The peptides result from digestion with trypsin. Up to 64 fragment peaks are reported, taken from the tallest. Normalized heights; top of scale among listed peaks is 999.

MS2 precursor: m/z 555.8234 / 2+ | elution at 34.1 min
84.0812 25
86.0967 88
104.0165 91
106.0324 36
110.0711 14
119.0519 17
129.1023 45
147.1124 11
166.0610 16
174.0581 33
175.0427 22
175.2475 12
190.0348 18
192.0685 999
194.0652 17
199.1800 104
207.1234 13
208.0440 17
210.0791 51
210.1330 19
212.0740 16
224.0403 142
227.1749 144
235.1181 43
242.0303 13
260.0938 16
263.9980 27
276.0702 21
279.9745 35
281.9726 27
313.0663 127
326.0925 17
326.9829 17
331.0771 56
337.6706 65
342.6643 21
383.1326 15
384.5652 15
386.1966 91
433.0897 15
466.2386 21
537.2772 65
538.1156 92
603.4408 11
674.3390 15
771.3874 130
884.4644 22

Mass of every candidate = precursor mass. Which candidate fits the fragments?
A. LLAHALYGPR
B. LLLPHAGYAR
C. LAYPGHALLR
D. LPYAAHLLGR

Chosen: B (LLLPHAGYAR).

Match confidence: confident, 99%
What each peak is:
ion	m/z
Imm-L/I	86.0967
Imm-H	110.0711
a2	199.1800
b2	227.1749
y6++	337.6706
y7++	386.1966
y4	466.2386
y5	537.2772
y6	674.3390
y7	771.3874
y8	884.4644